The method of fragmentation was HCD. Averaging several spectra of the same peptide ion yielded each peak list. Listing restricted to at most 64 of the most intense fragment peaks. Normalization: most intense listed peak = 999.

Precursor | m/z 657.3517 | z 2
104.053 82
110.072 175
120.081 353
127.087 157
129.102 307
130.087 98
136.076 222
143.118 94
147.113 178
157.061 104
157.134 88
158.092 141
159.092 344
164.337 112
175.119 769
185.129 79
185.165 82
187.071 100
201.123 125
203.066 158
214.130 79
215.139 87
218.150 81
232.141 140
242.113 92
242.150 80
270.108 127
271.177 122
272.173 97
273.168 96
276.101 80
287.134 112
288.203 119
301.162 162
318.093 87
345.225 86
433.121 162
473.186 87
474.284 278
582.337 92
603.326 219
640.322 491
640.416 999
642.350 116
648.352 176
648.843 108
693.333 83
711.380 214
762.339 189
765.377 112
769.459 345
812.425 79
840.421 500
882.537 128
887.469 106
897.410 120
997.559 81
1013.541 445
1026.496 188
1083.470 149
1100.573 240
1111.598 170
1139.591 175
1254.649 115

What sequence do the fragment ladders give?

The precursor ion (m/z 657.3517, charge 2+) has a neutral mass of 1312.689 Da.

y ions: C-terminus first, starting mass water plus a proton (19.018):
y1 175.119: +156.101 = R
y2 288.203: +113.084 = L/I
y3 474.284: +186.081 = W
y4 603.326: +129.042 = E
y ion 1013.541: +410.215 = unidentified residues
y ion 1100.573: +87.032 = S
What remains between the final y ion and the whole peptide (MH+)? 213.12 = possibly G + R, or N + V (order not shown)

b series | from N-terminus | start H+ (1.007):
b ion 214.130: +213.123 = possibly G + R, or N + V (order not shown)
b ion 301.162: +87.032 = S
b ion 582.337: +281.175 = unidentified residues
b ion 711.380: +129.043 = E
b ion 840.421: +129.041 = E
b ion 1026.496: +186.075 = W
b ion 1139.591: +113.095 = L/I
What remains between the final b ion and the whole peptide (MH+, less water)? 156.09 = R

Reading, N- to C-terminus: <213.123>S<281.175>EEWLR (unresolved stretches are given as masses). L is written for L/I.

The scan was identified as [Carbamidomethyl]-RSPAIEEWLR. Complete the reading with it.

213.123 Da is [Carbamidomethyl]-R, whose residues add up to 213.123.
281.175 Da is PAI, whose residues add up to 281.174.
Whole peptide: calculated 1312.689 Da, measured 1312.689.

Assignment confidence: 0.99
Peak identities:
y1 +R: 175.119
y2 +L: 288.203
y3 +W: 474.284
y4 +E: 603.326
y8: 1013.541
y9 +S: 1100.573
b1 +[Carbamidomethyl]-R: 214.130
b2 +S: 301.162
b5 +PAI: 582.337
b6 +E: 711.380
b7 +E: 840.421
b8 +W: 1026.496
b9 +L: 1139.591
y1-NH3: 158.092
y2-NH3: 271.177
a2: 273.168
a7: 812.425
a9: 1111.598
precursor-H2O(2+): 648.352
precursor-NH3(2+): 648.843
imm W: 159.092